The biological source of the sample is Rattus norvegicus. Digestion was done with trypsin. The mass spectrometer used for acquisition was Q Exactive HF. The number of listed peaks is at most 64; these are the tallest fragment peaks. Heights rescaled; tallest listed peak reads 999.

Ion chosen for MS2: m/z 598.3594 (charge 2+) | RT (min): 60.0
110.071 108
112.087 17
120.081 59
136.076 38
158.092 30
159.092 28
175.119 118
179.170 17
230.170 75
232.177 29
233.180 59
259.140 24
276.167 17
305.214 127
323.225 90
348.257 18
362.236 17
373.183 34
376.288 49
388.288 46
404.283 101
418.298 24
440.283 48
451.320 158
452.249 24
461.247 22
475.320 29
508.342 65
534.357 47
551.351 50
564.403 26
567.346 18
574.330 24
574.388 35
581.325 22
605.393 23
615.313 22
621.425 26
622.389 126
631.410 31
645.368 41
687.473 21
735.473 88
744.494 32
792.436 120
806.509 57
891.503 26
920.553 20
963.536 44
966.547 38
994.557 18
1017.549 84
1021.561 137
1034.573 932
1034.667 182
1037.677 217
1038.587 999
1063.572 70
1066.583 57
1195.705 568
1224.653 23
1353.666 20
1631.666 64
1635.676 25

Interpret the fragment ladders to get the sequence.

Neutral precursor mass: 1194.704 Da, from m/z 598.3594 at charge 2+.

With water plus a proton (19.018) as the starting point, the y ladder from the C-terminus reads:
y1 175.119: +156.101 = R
y2 276.167: +101.048 = T
y4 461.247: +185.080 = a gap that may be A + N, or G + Q (this step gives no order)
y5 574.330: +113.083 = L/I
y6 645.368: +71.038 = A
y7 792.436: +147.068 = F
Delta mass, final y ion to intact peptide (MH+): 403.28 = V with the terminal +304.21

b ladder from the N-terminus, baseline proton = 1.007:
b1 404.283: +403.276 = V with the terminal +304.21
b2 551.351: +147.068 = F
b3 622.389: +71.038 = A
b4 735.473: +113.084 = L/I
b5 806.509: +71.036 = A
b6 920.553: +114.044 = N
From the last b ion up to MH+ less water: 257.15 = a gap that may be R + T (this step gives no order)

Match: (tmtpro)-VFALANTR, calculated mass 1194.705 Da. Caveat: nothing in these steps tells L from I.

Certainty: 0.99
Interpreted peaks: 112.087 is Imm-R-NH3; 120.081 is Imm-F; 158.092 is y1-NH3; 175.119 is y1; 259.140 is y2-NH3; 276.167 is y2; 305.214 is cleaved tag; 373.183 is y3-NH3; 376.288 is a1; 404.283 is b1; 461.247 is y4; 551.351 is b2; 574.330 is y5; 622.389 is b3; 645.368 is y6; 735.473 is b4; 792.436 is y7; 806.509 is b5; 920.553 is b6; 1195.705 is precursor